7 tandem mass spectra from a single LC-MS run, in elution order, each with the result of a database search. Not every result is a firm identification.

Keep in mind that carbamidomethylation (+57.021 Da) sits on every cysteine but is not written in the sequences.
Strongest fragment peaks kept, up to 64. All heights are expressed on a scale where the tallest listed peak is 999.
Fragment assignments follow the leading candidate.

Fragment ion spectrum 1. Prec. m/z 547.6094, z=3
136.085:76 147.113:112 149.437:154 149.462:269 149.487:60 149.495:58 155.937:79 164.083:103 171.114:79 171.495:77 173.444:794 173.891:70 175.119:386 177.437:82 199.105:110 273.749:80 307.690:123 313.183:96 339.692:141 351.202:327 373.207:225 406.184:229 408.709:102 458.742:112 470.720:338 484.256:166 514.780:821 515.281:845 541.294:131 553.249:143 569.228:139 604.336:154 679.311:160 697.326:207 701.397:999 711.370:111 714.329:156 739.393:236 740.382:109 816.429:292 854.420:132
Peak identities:
y1 +R: 175.119
y5: 604.336
y6 +P: 701.397
y6 2+: 351.202
y7 +D: 816.429
y7 2+: 408.709
b1 +[+26.0157]-H: 164.083
b5: 406.184
b6 +F: 553.249
b10 2+: 470.720
a1: 136.085
Top candidate: [+26.0157]-HGGGAFSGKDPSKVDR
Estimated probability: 40%
Next best: n/a

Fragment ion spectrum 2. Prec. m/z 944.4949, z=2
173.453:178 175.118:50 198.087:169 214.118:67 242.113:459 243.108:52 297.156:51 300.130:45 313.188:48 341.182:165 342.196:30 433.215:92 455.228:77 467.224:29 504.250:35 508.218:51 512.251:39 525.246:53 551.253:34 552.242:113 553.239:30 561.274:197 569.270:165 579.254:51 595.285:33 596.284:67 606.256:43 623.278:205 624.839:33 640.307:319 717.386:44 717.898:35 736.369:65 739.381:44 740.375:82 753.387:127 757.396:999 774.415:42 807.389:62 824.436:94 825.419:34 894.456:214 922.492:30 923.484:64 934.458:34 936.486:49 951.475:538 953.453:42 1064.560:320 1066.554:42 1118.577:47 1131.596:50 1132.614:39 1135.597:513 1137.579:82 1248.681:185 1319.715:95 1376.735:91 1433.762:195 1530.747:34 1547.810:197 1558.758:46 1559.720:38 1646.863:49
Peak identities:
y1 +R: 175.118
y4 +SGN: 433.215
y5 +A: 504.250
y6 +G: 561.274
y8 +PV: 757.396
y9 +H: 894.456
y10 +G: 951.475
y11 +L: 1064.560
y12 +A: 1135.597
y13 +I: 1248.681
y13 2+: 624.839
y14 +A: 1319.715
y15 +G: 1376.735
y16 +G: 1433.762
y16 2+: 717.386
y17 +N: 1547.810
y17 2+: 774.415
y18 +V: 1646.863
b2 +[+26.0157]-TN: 242.113
b3 +V: 341.182
b4 +N: 455.228
b5 +G: 512.251
b6 +G: 569.270
b7 +A: 640.307
b8 +I: 753.387
b9 +A: 824.436
b12 +LGH: 1131.596
y8-H2O: 739.381
y8-NH3: 740.375
y10-NH3: 934.458
y12-NH3: 1118.577
b6-H2O: 551.253
b6-NH3: 552.242
b7-NH3: 623.278
b8-NH3: 736.369
b9-NH3: 807.389
a2: 214.118
a3: 313.188
internal-NGGA: 300.130
Top candidate: [+26.0157]-TNVNGGAIALGHPVGASGNR
Estimated probability: 65%
Next best: n/a

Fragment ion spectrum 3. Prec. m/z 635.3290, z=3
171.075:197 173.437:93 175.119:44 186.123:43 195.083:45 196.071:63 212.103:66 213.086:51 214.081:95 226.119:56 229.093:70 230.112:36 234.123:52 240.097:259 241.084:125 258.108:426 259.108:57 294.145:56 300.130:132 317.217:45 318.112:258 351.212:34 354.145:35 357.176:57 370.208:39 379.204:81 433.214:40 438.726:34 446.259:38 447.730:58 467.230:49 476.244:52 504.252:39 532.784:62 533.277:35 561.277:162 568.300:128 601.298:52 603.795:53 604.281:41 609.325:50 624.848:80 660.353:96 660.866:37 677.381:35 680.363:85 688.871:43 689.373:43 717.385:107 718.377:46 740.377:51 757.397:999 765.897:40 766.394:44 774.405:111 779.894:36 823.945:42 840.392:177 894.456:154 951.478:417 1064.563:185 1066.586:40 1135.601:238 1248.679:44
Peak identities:
y1 +R: 175.119
y4 +SGN: 433.214
y5 +A: 504.252
y6 +G: 561.277
y7 +V: 660.353
y8 +P: 757.397
y8 2+: 379.204
y9 +H: 894.456
y9 2+: 447.730
y10 +G: 951.478
y10 2+: 476.244
y11 +L: 1064.563
y11 2+: 532.784
y12 +A: 1135.601
y12 2+: 568.300
y13 +I: 1248.679
y13 2+: 624.848
y15 2+ +GA: 688.871
y16 2+ +G: 717.385
y17 2+ +N: 774.405
y18 2+ +V: 823.945
b2 +[+42.0106]-TN: 258.108
b3 +V: 357.176
b17 2+: 779.894
y8-NH3: 740.377
y9-H2O 2+: 438.726
y10-H2O 2+: 467.230
y15-NH3 2+: 680.363
y17-NH3 2+: 765.897
b2-H2O: 240.097
b2-NH3: 241.084
a2: 230.112
internal-NGG: 229.093
internal-NGGA: 300.130
y15 2+ isotope: 689.373
y17-NH3 2+ isotope: 766.394
Top candidate: [+42.0106]-TNVNGGAIALGHPVGASGNR
Estimated probability: 80%
Next best: n/a

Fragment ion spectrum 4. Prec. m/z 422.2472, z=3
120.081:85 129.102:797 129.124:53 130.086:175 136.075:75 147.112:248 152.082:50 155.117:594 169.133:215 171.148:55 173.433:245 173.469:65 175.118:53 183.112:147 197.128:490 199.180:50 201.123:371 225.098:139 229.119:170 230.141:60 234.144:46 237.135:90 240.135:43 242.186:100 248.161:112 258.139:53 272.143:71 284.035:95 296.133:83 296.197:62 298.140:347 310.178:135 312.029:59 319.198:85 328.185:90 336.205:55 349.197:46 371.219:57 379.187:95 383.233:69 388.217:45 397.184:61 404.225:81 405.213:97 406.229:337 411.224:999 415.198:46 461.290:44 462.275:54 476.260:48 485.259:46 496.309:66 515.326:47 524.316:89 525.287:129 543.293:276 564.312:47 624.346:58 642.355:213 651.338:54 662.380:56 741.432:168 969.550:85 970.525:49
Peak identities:
y1 +K: 147.112
y2 +T: 248.161
y3 +A: 319.198
y4 +S: 406.229
y5 +H: 543.293
y5 2+: 272.143
y6 +V: 642.355
y7 +V: 741.432
y7 2+: 371.219
y9 +DI: 969.550
b2 +[+26.0157]-LG: 197.128
b3 +V: 296.197
b4 +D: 411.224
b5 +I: 524.316
y1-H2O: 129.102
y1-NH3: 130.086
y4-H2O: 388.217
y5-H2O: 525.287
y6-H2O: 624.346
y9-H2O 2+: 476.260
a2: 169.133
internal-DI-CO: 201.123
internal-HS: 225.098
internal-DI: 229.119
internal-VH: 237.135
internal-HSA: 296.133
internal-VDI: 328.185
internal-VVH: 336.205
internal-HSAT: 397.184
Top candidate: [+26.0157]-LGVDIVVHSATK
Estimated probability: 90%
Next best: n/a

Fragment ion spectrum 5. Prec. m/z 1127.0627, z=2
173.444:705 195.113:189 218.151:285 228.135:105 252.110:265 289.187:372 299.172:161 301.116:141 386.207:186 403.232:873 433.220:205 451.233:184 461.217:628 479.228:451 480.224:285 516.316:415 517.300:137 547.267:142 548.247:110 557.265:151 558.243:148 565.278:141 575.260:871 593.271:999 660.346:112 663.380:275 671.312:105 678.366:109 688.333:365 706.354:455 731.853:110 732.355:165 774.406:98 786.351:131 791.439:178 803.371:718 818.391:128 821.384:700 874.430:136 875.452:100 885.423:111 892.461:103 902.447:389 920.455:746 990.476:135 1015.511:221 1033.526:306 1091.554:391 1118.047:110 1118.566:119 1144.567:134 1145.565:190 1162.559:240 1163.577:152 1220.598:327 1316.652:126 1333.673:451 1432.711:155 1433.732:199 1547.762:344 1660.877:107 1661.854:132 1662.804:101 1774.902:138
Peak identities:
y2 +AK: 218.151
y3 +A: 289.187
y4 +N: 403.232
y5 +I: 516.316
y6 +F: 663.380
y7 +Q: 791.439
y10 +GNE: 1091.554
y11 +E: 1220.598
y12 +L: 1333.673
y14 +DV: 1547.762
y15 +I: 1660.877
y16 +N: 1774.902
b4: 479.228
b5 +N: 593.271
b6 +I: 706.354
b7 +D: 821.384
b8 +V: 920.455
b9 +L: 1033.526
b13 2+: 731.853
y4-NH3: 386.207
y7-NH3: 774.406
y12-NH3: 1316.652
b2-H2O: 195.113
b4-H2O: 461.217
b5-H2O: 575.260
b6-H2O: 688.333
b7-H2O: 803.371
b8-H2O: 902.447
b9-H2O: 1015.511
b10-H2O: 1144.567
b10-NH3: 1145.565
a4: 451.233
a5: 565.278
a8: 892.461
p-H2O 2+: 1118.047
p-NH3 2+: 1118.566
internal-NI: 228.135
internal-HN: 252.110
internal-INA: 299.172
internal-EGN: 301.116
internal-HNID: 480.224
b13 2+ isotope: 732.355
Top candidate: [+42.0106]-LGEHNIDVLEGNEQFINAAK
Estimated probability: 90%
Next best: n/a

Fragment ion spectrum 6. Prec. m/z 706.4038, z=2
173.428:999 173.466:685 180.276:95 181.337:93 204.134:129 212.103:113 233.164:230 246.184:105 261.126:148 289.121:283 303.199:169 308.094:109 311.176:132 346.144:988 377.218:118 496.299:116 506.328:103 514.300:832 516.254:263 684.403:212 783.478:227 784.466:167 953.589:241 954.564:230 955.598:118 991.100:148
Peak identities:
y2 +GK: 204.134
y3 +V: 303.199
y5 +PN: 514.300
y7 +GL: 684.403
y8 +V: 783.478
y10 +GI: 953.589
b2 +[+27.9949]-M[+15.9949]I: 289.121
b3 +G: 346.144
b5 +IG: 516.254
a2: 261.126
internal-PN: 212.103
Top candidate: [+27.9949]-M[+15.9949]IGIGIVGLPNVGK
Estimated probability: 90%
Next best: n/a

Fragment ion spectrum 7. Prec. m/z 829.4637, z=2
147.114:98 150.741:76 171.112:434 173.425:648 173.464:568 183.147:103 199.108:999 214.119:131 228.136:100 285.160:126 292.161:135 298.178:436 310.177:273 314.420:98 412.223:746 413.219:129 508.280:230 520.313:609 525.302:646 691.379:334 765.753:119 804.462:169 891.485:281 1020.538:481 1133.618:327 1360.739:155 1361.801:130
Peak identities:
y1 +K: 147.114
y2 +Y: 310.177
y4 +PI: 520.313
y6 +GN: 691.379
y7 +L: 804.462
y8 +S: 891.485
y9 +E: 1020.538
y10 +L: 1133.618
y12 +NL: 1360.739
b2 +[+26.0157]-TA: 199.108
b3 +V: 298.178
b4 +N: 412.223
b5 +L: 525.302
b5-NH3: 508.280
a2: 171.112
internal-VN: 214.119
internal-NL: 228.136
Top candidate: [+26.0157]-TAVNLLESLGNPIYK
Estimated probability: 85%
Next best: n/a

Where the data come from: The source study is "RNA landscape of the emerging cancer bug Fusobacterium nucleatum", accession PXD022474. Sample source (organism): Fusobacterium nucleatum subsp. nucleatum ATCC 23726. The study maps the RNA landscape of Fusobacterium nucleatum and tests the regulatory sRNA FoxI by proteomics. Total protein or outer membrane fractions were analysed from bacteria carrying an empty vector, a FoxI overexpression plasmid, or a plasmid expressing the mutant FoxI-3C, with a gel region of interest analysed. Recorded for this sample: strain: ATCC 23726. Digestion: trypsin. MS2 spectra: HCD, acquired on Orbitrap Fusion.